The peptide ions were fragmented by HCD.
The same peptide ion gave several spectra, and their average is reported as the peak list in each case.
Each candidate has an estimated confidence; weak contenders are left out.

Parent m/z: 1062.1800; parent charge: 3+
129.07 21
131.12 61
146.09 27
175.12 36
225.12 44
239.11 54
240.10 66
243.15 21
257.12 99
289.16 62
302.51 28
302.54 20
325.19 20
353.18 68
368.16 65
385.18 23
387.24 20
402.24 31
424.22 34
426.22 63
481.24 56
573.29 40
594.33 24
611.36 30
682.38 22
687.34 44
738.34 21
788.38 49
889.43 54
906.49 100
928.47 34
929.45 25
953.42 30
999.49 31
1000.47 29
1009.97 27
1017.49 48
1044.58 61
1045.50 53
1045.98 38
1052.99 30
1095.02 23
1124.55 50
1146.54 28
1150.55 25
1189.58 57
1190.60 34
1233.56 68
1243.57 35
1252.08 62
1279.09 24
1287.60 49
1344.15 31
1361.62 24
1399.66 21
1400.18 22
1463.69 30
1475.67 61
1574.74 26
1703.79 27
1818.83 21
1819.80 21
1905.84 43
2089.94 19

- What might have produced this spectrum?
    IQQQLAGEQVALSDEVNQSEQTTNFHNR (99%)

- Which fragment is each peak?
  AG internal (129.07) | y1 (175.12) | b2-NH3 (225.12) | QQ internal (257.12) | y2 (289.16) | b3-NH3 (353.18) | QQQ internal (385.18) | y3 (426.22) | b4-NH3 (481.24) | y4 (573.29) | b5-NH3 (594.33) | b5 (611.36) | b6 (682.38) | y5 (687.34) | y12²⁺ (738.34) | y6 (788.38) | y7 (889.43) | y16²⁺ (953.42) | y8-H2O (999.49) | y8-NH3 (1000.47) | y17²⁺ (1009.97) | y8 (1017.49) | y18²⁺ (1045.50) | y18²⁺ iso1 (1045.98) | y19²⁺ (1095.02) | y9 (1146.54) | y20-NH3²⁺ (1150.55) | y10 (1233.56) | y22-NH3²⁺ (1243.57) | y22²⁺ (1252.08) | y23-NH3²⁺ (1279.09) | y23²⁺ (1287.60) | y24²⁺ (1344.15) | y11 (1361.62) | y25-NH3²⁺ (1399.66) | y25-NH3²⁺ iso1 (1400.18) | y12 (1475.67) | y13 (1574.74) | y14 (1703.79) | y15 (1818.83) | y15 iso1 (1819.80) | y16 (1905.84) | y18 (2089.94)

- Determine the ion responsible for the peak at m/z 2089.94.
  The peak at m/z 2089.94 belongs to y18, i.e. the last 18 residues (ALSDEVNQSEQTTNFHNR), charge 1+.